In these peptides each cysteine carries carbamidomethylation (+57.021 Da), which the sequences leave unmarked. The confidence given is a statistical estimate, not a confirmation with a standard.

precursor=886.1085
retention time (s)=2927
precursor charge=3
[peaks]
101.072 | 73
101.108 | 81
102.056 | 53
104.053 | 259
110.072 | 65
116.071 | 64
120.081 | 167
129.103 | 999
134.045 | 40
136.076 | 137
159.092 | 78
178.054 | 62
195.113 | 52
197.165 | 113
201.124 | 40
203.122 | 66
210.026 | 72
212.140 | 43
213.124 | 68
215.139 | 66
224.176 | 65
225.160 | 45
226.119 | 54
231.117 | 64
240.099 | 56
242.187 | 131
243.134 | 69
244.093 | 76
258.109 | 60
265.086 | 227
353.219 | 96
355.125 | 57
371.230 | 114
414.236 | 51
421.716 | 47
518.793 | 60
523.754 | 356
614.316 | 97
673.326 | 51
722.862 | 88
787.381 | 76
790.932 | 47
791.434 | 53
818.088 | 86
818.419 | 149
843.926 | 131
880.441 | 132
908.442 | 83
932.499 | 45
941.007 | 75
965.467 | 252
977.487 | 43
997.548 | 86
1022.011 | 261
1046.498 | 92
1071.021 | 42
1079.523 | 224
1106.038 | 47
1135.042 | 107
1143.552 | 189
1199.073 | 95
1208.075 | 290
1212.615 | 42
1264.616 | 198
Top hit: KLEQDINELEVALDSANRARADAD
Est. probability: 90%
Also possible: n/a
PTMs: none | Monoisotopic mass: 2655.3100 Da | Cleavages seen: 13 of 23 | Observed mass: 2655.304 Da | Order taken from the database: A12-D14, S15-A23
Peaks accounted for: 101.072 (Q immonium); 101.108 (a1); 102.056 (E immonium); 134.045 (y1); 215.139 (internal LE-CO); 224.176 (b2-H2O); 225.160 (b2-NH3); 240.099 (internal EQ-H2O); 242.187 (b2); 243.134 (internal LE); 244.093 (internal QD); 258.109 (internal EQ); 353.219 (b3-H2O); 371.230 (b3); 523.754 (y10^2); 614.316 (b5); 673.326 (y13^2); 722.862 (y14^2); 787.381 (y15^2); 843.926 (y16^2); 880.441 (parent-NH3^3); 908.442 (y17^2); 965.467 (y18^2); 1022.011 (y19^2); 1046.498 (y10); 1079.523 (y20^2); 1135.042 (y21-NH3^2); 1143.552 (y21^2); 1199.073 (y22-H2O^2); 1208.075 (y22^2); 1212.615 (b10); 1264.616 (y23^2)

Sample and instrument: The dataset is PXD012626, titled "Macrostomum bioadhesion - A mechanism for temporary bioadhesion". The sample comes from Macrostomum lignano. Sample details: strain: DV1; material: tail tissue; extract: deglycosylated. Protease for the digest: Lys-N. Precursors were fragmented using HCD; instrument: Q Exactive.